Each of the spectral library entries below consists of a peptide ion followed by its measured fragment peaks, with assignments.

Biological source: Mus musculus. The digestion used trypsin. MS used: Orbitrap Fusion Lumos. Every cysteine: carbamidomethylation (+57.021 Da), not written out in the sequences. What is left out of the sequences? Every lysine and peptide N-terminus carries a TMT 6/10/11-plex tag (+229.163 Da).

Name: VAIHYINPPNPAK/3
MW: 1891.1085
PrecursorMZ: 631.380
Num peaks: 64
120.081 4
136.076 36 imm. Y
167.082 6
167.118 3 internal PP-CO
175.119 3
184.108 8 internal NP-CO
195.077 2
195.113 4 internal PP
212.103 18 internal NP
230.171 40 tag ion
248.181 49
249.160 4
272.687 9 y3 2+
273.135 4 internal HY-CO
281.162 3
301.130 4 internal HY
301.244 5 a1
303.719 4
309.156 12 internal NPP
311.716 7
312.682 7
315.260 2
325.714 65 b4 2+
329.239 14 b1
329.709 3 y4 2+
343.255 3
344.214 3
345.198 5
372.282 4 a2
376.277 34 y1
378.235 3 y5 2+
393.248 5
400.277 49 b2
407.246 16 b5 2+
426.761 22 y6 2+
433.298 4
447.314 13 y2
457.299 2
458.282 15
485.366 10 a3
504.336 7
513.361 100 b3
520.809 3 b7 2+
521.310 4 b7 2+ iso1
526.356 3 y3-H2O
526.634 3
544.367 69 y3
559.330 3
587.325 3
588.357 3
622.425 14 a4
641.383 4 y4-NH3
650.420 48 b4
658.410 16 y4
667.398 4
669.378 6
695.390 2
745.394 3
755.463 27 y5
785.488 6 a5
813.483 12 b5
852.515 15 y6
926.568 3 b6
1040.609 5 b7
P(correct): 0.99

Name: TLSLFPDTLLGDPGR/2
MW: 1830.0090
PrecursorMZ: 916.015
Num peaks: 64
120.081 7 imm. F
136.076 3
146.811 1
155.082 2 internal PG
157.109 2 y1-H2O
158.093 6 y1-NH3
171.113 1 internal LG
172.108 6
173.150 3
175.119 28 y1
175.157 2
176.160 3
183.150 1
186.153 2
188.160 2
213.087 3 internal PD
215.114 5 y2-NH3
230.171 30 tag ion
248.181 4
259.197 2
266.124 1
269.161 2
287.192 4
296.125 3 internal PDT-H2O
303.224 6 a1
311.183 4 y3-H2O
312.154 1
312.167 14 y3-NH3
313.208 2
314.135 5 internal PDT
315.260 1
329.194 100 y3
331.219 17 b1
343.255 2
376.277 2
399.225 1 internal LLGD
400.277 2
409.208 2
416.308 3 a2
427.218 1 internal PDTL
444.303 10 b2
478.235 1
487.308 1
489.361 1
490.321 1
503.340 4 a3
513.324 5 b3-H2O
531.335 24 b3
598.411 1
614.409 1
616.424 6 a4
618.311 2
626.409 4 b4-H2O
644.419 15 b4
763.492 3 a5
767.402 1
781.372 1
791.487 9 b5
828.456 4 y8
1003.565 2 b7
1040.537 2 y10
1328.054 1
1630.877 1
1673.884 1
P(correct): 0.99

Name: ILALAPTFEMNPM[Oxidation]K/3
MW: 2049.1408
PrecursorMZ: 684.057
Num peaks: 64
120.081 55 imm. F
136.076 6
153.102 4
155.082 3
167.082 4
169.134 3
171.113 8 internal PT-CO
176.160 3
181.097 20 internal PT-H2O
188.160 3
199.108 9 internal PT
221.129 3 internal TF-CO
226.119 4
230.171 52 tag ion
231.113 3 internal TF-H2O
245.096 3 internal PM[Oxidation]
248.181 26
249.124 4 internal TF
252.135 4
277.119 8 internal FE
278.687 9 y3-CH4SO 2+
300.171 3
310.686 21 y3 2+
313.244 3
315.260 15 a1
318.182 3
318.682 8
325.188 3
328.166 8
342.684 3
343.255 25 b1
350.681 4
356.253 3
359.029 7
376.276 46 y1
433.297 3
442.323 4
443.327 5
447.224 3
456.339 22 b2
459.314 13 y2-CH4SO
473.329 5
475.220 6 internal PTFE
499.382 3 a3
507.317 5
523.312 7 y2
527.376 64 b3
530.351 8
556.366 53 y3-CH4SO
570.383 4
571.385 15
604.370 14
612.466 5 a4
620.365 24 y3
640.460 75 b4
670.410 10 y4-CH4SO
681.378 5
711.497 100 b5
734.409 3 y4
745.444 3
801.450 5 y5-CH4SO
891.587 14 b7-H2O
909.597 10 b7
1185.709 3 b9
P(correct): 0.98

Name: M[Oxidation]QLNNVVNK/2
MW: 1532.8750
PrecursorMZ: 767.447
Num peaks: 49
125.860 5
146.642 5
146.644 4
162.415 6
170.523 5
175.119 9
176.160 7
178.301 9
222.382 6
228.796 5
230.170 100 tag ion
248.181 24
257.508 6
285.213 8
287.192 6
307.739 6
313.208 11
362.247 6
376.277 25 y1
387.256 10
441.266 20 b2-CH4SO
466.698 5
490.318 17 y2
554.276 6
554.351 10 b3-CH4SO
572.796 6
573.222 5
575.616 6
589.355 6
589.387 33 y3
640.400 6
668.393 15 b4-CH4SO
692.920 30
735.446 59 p-CH4SO 2+
782.436 31 b5-CH4SO
802.499 7 y5
803.223 6
853.511 12
881.507 17 b6-CH4SO
916.538 7 y6
980.571 8 b7-CH4SO
1029.623 6 y7
1059.077 6
1124.788 6
1129.624 6
1241.722 7
1312.757 8
1315.765 9
1343.721 6
P(correct): 0.99

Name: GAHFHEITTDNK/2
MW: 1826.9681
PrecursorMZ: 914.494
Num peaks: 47
124.508 11
125.040 12
131.249 11
134.014 11
138.055 18
144.808 11
145.753 11
149.362 10
171.580 11
175.069 10
176.160 11
178.301 30
230.171 100 tag ion
250.105 11
285.135 16 internal HF
287.193 15 b1
311.585 10
312.989 11
330.234 38 a2
358.230 53 b2
375.756 11
376.213 13
379.670 12
414.177 18 internal FHE
467.293 45 a3
473.291 17 y2-NH3
490.320 54 y2
495.288 95 b3
523.263 12
614.363 32 a4
633.622 13
637.029 12
642.357 48 b4
711.928 12
728.932 13
751.423 18 a5
754.788 11
770.569 12
779.419 15 b5
807.441 25 y5
908.461 18 b6
1023.529 13
1049.569 19 y7
1186.621 14 y8
1562.800 12
1673.202 15
1801.514 13
P(correct): 0.99